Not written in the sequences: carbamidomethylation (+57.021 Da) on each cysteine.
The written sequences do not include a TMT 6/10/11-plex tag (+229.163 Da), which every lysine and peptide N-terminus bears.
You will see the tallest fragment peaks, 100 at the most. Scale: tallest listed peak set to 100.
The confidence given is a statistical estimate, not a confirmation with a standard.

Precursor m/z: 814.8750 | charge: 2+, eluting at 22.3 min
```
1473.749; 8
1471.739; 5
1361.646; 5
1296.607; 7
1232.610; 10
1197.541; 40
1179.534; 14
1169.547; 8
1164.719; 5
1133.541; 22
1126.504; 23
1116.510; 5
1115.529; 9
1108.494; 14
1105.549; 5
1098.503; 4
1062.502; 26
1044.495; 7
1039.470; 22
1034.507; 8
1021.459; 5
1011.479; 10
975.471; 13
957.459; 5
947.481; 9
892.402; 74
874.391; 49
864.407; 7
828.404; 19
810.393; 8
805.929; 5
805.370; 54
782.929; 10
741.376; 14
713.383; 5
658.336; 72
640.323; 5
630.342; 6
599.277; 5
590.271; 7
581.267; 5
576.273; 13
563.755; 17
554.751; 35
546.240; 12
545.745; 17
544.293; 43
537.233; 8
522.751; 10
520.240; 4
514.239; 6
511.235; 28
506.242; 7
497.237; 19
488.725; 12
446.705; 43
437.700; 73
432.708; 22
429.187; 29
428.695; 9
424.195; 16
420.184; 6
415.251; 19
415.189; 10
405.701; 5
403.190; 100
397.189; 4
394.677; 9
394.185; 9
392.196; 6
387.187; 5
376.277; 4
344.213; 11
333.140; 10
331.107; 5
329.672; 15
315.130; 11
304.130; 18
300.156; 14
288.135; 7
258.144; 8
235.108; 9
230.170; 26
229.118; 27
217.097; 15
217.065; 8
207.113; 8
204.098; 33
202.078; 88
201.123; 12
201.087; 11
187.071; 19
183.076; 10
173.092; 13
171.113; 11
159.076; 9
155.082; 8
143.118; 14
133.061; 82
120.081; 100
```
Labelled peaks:
| m/z | ion |
|---|---|
| 120.081 | imm(F) |
| 133.061 | y1+ |
| 187.071 | y2-NH3+ |
| 204.098 | y2+ |
| 230.170 | cleaved tag |
| 258.144 | internal SAV |
| 300.156 | internal AVE |
| 315.130 | y3-H2O+ |
| 333.140 | y3+ |
| 344.213 | b1+ |
| 387.187 | internal SAVE |
| 415.251 | b2+ |
| 544.293 | b3+ |
| 630.342 | a4+ |
| 640.323 | b4-H2O+ |
| 658.336 | b4+ |
| 741.376 | b5-CH4SO+ |
| 805.370 | b5+ |
| 828.404 | b6-CH4SO+ |
| 864.407 | a6+ |
| 874.391 | b6-H2O+ |
| 892.402 | b6+ |
| 975.471 | b7-CH4SO+ |
| 1011.479 | a7+ |
| 1021.459 | b7-H2O+ |
| 1039.470 | b7+ |
| 1062.502 | b8-CH4SO+ |
| 1098.503 | a8+ |
| 1108.494 | b8-H2O+ |
| 1126.504 | b8+ |
| 1133.541 | b9-CH4SO+ |
| 1169.547 | a9+ |
| 1179.534 | b9-H2O+ |
| 1197.541 | b9+ |
| 1232.610 | b10-CH4SO+ |
| 1296.607 | b10+ |
| 1361.646 | b11-CH4SO+ |
Match: NAENM[Oxidation]SFSAVEAN, secure, 99%
Elemental formula: C64[13C]4H106N17[15N]O26S; Theoretical neutral mass: 1627.7351 Da; Bond coverage: 12 of 12; Measured neutral mass: 1627.735 Da; Termini: one end was not made by the enzyme; Residues the ladder does not order: none

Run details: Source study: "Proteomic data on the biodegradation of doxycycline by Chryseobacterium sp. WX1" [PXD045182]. Organism: Chryseobacterium sp. P567. The sample: strain: WX1; material: cells; time: 24 h; medium: doxycycline degradation medium. The protease here was trypsin. Tandem mass spectra were obtained on Orbitrap Exploris 480 by means of HCD fragmentation.